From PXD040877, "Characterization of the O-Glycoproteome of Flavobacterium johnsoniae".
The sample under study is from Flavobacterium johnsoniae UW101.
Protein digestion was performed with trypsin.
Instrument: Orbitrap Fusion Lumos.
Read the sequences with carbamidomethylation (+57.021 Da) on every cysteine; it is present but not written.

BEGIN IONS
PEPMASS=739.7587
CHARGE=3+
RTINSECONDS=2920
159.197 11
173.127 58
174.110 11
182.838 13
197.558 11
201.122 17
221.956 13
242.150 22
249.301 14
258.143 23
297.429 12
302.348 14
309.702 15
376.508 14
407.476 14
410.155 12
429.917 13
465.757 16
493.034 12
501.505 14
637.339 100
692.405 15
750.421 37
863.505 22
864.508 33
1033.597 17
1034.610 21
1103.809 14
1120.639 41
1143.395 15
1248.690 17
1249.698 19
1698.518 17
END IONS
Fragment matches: 637.339 y(5) | 750.421 y(6) +I | 863.505 y(7) +L | 1033.597 y(9) +GI | 1120.639 y(10) +S | 1248.690 y(11) +Q | 201.122 b(2) +TV | 258.143 b(3) +G | 173.127 a(2) | 242.150 int. LQ | 1249.698 y(11) iso1
Match: TVGLLQLMLQSGILIPVHER (90%)
Modified residues: none
Share of listed intensity explained: 54%
Bond coverage: 8 of 19
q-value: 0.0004
Organism: Flavobacterium johnsoniae
Order not fixed by the main ion series: T1-V2, L4-L9, G12-I13, P16-R20